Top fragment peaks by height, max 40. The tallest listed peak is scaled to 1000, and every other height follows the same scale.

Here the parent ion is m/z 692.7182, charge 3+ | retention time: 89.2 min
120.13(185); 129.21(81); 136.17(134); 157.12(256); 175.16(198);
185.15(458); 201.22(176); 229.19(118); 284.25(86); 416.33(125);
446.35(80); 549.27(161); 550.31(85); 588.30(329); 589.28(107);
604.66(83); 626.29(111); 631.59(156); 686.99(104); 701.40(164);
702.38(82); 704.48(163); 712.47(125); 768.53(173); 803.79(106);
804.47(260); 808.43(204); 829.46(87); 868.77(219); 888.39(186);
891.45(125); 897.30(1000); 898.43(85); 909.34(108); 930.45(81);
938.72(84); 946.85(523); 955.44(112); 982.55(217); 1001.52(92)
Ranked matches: no reliable match
Observed mass: 2075.133 Da

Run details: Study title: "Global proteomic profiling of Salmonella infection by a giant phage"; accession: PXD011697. Protease for the digest: trypsin. Mass spectrometer used: Orbitrap Fusion Lumos. MS2 resolution: low (0.5 m/z tolerance).